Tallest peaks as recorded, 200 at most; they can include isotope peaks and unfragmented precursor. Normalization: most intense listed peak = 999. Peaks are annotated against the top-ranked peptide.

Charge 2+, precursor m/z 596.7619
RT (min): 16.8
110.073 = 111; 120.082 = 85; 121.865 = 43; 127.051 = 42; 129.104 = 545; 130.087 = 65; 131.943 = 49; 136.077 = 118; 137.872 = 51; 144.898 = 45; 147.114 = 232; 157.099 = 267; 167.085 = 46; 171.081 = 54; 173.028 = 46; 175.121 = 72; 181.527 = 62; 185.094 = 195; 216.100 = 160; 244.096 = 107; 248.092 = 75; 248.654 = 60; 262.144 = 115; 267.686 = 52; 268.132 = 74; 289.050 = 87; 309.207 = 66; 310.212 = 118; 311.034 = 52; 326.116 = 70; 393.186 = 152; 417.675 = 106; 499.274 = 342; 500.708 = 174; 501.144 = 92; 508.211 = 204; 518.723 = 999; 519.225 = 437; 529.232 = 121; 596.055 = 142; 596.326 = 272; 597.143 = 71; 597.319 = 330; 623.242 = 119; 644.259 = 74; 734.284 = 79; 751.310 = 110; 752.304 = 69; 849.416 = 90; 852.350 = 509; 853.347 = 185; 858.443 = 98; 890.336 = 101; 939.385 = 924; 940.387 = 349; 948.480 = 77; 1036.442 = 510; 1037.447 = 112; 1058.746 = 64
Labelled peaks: 147.114: y1 +K, 262.144: y2 +D, 393.186: y3 +M, 508.211: y4 +D, 623.242: y5 +D, 751.310: y6 +Q, 852.350: y7 +T, 939.385: y8 +S, 1036.442: y9 +P, 518.723: y9++, 157.099: b2 +GV, 130.087: y1-NH3, 734.284: y6-NH3, 417.675: y7-H2O++, 129.104: a2, 167.085: internal PS-H2O, 185.094: internal PS, 216.100: internal QD-CO, 244.096: internal QD, 529.232: internal PSTQD, 644.259: internal PSTQDD, 519.225: y9++ M+1, 853.347: y7 M+1, 940.387: y8 M+1, 1037.447: y9 M+1
Interpretation: GVPSTQDDMDK, 99%
Mods: none
Observed mass: 1191.509 Da
Residues whose order the peaks leave open: G1-V2

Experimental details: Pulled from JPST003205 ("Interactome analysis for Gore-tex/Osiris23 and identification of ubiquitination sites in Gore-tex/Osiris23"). The analysed material came from Drosophila melanogaster. The sample: strain: Schneider 2 (S2) cells; material: cultured cells; medium: Sf-900II serum-free medium. The peptides come from proteins digested with trypsin.